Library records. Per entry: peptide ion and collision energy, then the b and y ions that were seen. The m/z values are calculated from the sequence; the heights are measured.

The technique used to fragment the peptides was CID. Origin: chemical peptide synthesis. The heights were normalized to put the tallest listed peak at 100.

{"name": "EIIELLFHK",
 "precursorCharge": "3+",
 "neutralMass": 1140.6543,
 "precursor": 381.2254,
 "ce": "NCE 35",
 "masses": [393.729,450.271,329.208,272.666,243.134,216.124,506.813,431.240,356.218,544.324,498.282,147.113,284.172,657.408,485.261,598.345,786.451],
 "heights": [100.0,65.9,15.6,8.0,2.4,1.7,1.2,0.8,0.5,0.4,0.4,0.4,0.4,0.3,0.2,0.2,0.1],
 "label": ["y6++","y7++","y5++","y4++","b2","y3++","y8++","y3","b3","y4","b8++","y1","y2","y5","b4","b5","y6"]}

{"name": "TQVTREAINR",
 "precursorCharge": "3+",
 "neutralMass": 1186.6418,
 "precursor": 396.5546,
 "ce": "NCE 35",
 "masses": [479.775,230.114,430.230,430.241,543.804,329.182,379.717,402.246,358.190,289.162,201.627,473.283,293.669,602.326,450.251,175.119,507.272,786.410,237.145,586.331,301.666,715.373,758.427,899.495,145.085],
 "heights": [100.0,13.0,10.5,10.5,3.9,2.2,2.1,2.0,1.5,1.1,1.0,0.9,0.7,0.5,0.4,0.4,0.3,0.2,0.2,0.1,0.1,0.1,0.1,0.1,0.1],
 "label": ["y8++","b2","b4","y7++","y9++","b3","y6++","y3","b6++","y2","y3++","y4","b5++","y5","b8++","y1","b9++","b7","y4++","b5","y5++","b6","y6","b8","y2++"]}

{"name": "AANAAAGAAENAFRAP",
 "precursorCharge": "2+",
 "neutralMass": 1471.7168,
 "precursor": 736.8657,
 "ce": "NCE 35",
 "masses": [643.815,679.334,1286.624,1130.522,983.454,490.277,608.807,1003.496,343.209,1357.661,875.437,804.400,669.331,675.357,1074.533,598.294,798.374,470.236,946.474,399.199,561.314,573.289,912.417,1145.570,527.257,328.162,257.124,1216.607,438.222,502.251],
 "heights": [100.0,84.0,23.0,7.6,7.1,6.7,6.5,6.2,6.2,5.5,4.9,3.8,3.7,3.2,3.1,3.0,2.7,2.6,2.0,2.0,1.8,1.6,1.3,1.0,0.9,0.9,0.5,0.2,0.2,0.1],
 "label": ["b14++","b15++","b14","b13","b12","y4","y13++","y10","y3","b15","y8","y7","b9","y6","y11","b8","b10","b6","y9","b5","y5","y12++","b11","y12","b7","b4","b3","y13","y8++","y10++"]}

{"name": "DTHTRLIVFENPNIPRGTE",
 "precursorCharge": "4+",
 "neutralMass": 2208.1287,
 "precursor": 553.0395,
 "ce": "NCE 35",
 "masses": [559.283,769.392,663.844,442.235,825.934,280.145,442.898,688.032,672.367,606.822,542.301,419.233,635.343,712.370,654.350,936.526,468.767,462.231,475.249,837.458,724.374,362.690,611.290,686.846,786.410,455.188,743.388,637.312,336.687,619.339,583.309,249.108,585.656,1083.595,217.082,306.130,306.148,883.463,354.141,563.778,1212.637,393.709,242.129,228.098,1326.680,928.505,361.870,874.460,952.510,550.958,204.435,997.506,1047.558,1423.733],
 "heights": [100.0,98.9,45.8,22.4,21.3,15.8,15.3,14.4,12.1,9.9,8.2,5.5,5.4,4.3,4.3,3.7,3.3,3.0,2.7,2.7,2.6,2.2,2.2,2.1,1.9,1.9,1.7,1.6,1.6,1.5,1.1,1.0,1.0,0.8,0.8,0.7,0.7,0.7,0.7,0.6,0.6,0.6,0.6,0.4,0.4,0.2,0.2,0.1,0.1,0.1,0.1,0.1,0.1,0.1],
 "label": ["y5","b13++","b11++","y8++","b14++","y5++","b11+++","b18+++","y6","b10++","b9++","b7++","b16+++","b12++","b17+++","b8","b8++","y4","b12+++","b7","b6","b6++","b5","y12++","y7","b4","y13++","y11++","y6++","y16+++","b15+++","y2","y15+++","b9","b2","y3","b5++","y8","b3","y10++","b10","y7++","b6+++","b4++","b11","y16++","b9+++","b15++","b16++","b14+++","b5+++","y9","y18++","b12"]}

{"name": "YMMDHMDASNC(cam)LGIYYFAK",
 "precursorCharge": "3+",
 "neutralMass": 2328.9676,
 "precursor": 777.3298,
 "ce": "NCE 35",
 "masses": [861.451,691.345,678.727,735.269,974.535,528.282,804.429,820.322,983.386,763.780,1018.439,1134.565,624.808,995.342,598.712,567.786,1092.438,1082.374,1196.417,365.218,668.324,901.854,703.842,761.356,1248.608,924.305,1356.448,487.771,809.278,952.919,1056.920,541.179,895.405,462.656,295.111,498.175,826.876,402.718,1526.553,346.176,339.622,1406.677,405.143,1335.640,1469.532,426.152,1639.637,431.229,1521.704],
 "heights": [100.0,43.6,32.5,31.6,25.1,14.0,13.1,12.3,9.9,9.6,9.4,8.0,7.9,7.1,6.5,5.6,5.0,4.6,4.5,4.3,4.1,4.1,3.1,3.0,2.8,2.3,2.3,2.3,2.2,1.6,1.5,1.5,1.5,1.4,1.2,1.1,1.1,0.6,0.6,0.6,0.5,0.5,0.5,0.4,0.3,0.3,0.2,0.2,0.1],
 "label": ["y7","y5","b11++","b12++","y8","y4","y6","b14++","b16++","b13++","y17++","y9","y10++","b8","b10++","y9++","b18++","b9","b10","y3","y11++","b15++","y12++","y13++","y10","b7","b11","y8++","b6","y16++","b17++","b4","y15++","b7++","b2","b8++","y14++","y6++","b13","y5++","b5++","y12","b6++","y11","b12","b3","b14","y7++","y13"]}

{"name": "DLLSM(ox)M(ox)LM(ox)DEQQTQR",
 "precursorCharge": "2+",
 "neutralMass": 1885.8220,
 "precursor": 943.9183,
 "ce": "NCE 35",
 "masses": [773.321,829.863,904.412,1051.447,660.342,532.284,404.225,789.385,1164.531,1311.567,1483.611,1227.494,729.805,886.405,1355.553,983.425,1098.452,836.389,1712.718,1545.634,1584.659,723.305,303.178,1458.602,576.270,656.287,429.234,342.202,582.769,1658.718],
 "heights": [100.0,78.3,55.8,43.2,42.5,35.4,30.9,27.3,26.2,24.4,24.0,22.7,21.6,20.8,20.4,17.5,15.4,14.3,13.4,9.9,8.9,8.9,7.7,6.5,3.2,3.0,1.8,1.5,0.5,0.3],
 "label": ["y12++","y13++","y7","y8","y5","y4","y3","y6","y9","y10","b12","b10","y11++","y14++","b11","b8","b9","b7","b14","y12","b13","b6","y2","y11","b5","y10++","b4","b3","y9++","y13"]}

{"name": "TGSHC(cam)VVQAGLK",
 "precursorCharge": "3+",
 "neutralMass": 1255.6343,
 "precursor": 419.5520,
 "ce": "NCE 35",
 "masses": [516.314,549.790,308.195,578.301,388.255,615.382,371.171,499.230,642.266,321.637,437.744,317.218,435.200,383.167,741.335,258.661,159.076,159.113,506.274,470.719,714.451,272.103,543.198,260.197,147.113,874.482,555.772,192.087,246.108,194.631,997.452,869.393],
 "heights": [100.0,74.7,72.9,54.1,48.4,41.4,40.6,28.0,24.8,20.0,15.7,15.5,9.7,7.5,7.4,7.3,7.0,7.0,5.4,4.4,4.1,3.6,3.3,3.2,3.1,2.0,1.9,0.9,0.9,0.6,0.6,0.3],
 "label": ["y5","y10++","y6++","y11++","y4","y6","b7++","b10++","b6","b6++","y8++","y3","b8++","b4","b7","y5++","b2","y3++","y9++","b9++","y7","b5++","b5","y2","y1","y8","b11++","b4++","b3","y4++","b10","b8"]}